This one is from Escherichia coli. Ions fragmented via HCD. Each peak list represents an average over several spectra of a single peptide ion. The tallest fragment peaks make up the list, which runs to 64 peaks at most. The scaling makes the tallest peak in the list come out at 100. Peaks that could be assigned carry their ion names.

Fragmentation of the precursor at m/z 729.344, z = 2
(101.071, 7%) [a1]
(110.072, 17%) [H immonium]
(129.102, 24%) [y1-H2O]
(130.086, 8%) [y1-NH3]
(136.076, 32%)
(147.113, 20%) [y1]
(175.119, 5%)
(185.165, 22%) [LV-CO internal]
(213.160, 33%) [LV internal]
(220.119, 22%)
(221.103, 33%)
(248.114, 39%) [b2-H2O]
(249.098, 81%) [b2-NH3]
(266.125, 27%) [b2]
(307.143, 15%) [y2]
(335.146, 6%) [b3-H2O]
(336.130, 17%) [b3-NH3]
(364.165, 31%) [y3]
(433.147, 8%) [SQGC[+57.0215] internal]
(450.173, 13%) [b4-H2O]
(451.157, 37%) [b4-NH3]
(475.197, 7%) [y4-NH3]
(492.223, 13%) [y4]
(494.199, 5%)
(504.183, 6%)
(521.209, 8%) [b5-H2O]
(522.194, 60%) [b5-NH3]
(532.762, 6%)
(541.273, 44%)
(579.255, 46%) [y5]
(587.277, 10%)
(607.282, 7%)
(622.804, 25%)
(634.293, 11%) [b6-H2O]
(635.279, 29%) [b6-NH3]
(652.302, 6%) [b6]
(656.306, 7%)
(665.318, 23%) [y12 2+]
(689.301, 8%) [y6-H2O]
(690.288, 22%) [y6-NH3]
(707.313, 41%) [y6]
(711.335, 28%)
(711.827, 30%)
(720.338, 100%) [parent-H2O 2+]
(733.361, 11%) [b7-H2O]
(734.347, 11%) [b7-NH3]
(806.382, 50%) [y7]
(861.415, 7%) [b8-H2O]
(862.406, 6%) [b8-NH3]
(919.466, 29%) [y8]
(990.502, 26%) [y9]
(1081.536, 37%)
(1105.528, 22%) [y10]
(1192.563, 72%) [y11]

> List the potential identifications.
{"QHSDALVQSQGC[+57.0215]K": "firm"}

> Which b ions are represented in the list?
b2 and b6.

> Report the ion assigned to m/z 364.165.
m/z 364.165 corresponds to y3, i.e. the last 3 residues (GCK), charge 1+.

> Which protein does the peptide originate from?
Uncharacterized HTH-type transcriptional regulator YdcI (ydcI, P77171), residues 213 to 225.

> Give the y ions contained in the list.
y1, y2, y3, y4, y5, y6, y7, y8, y9, y10, y11 and y12.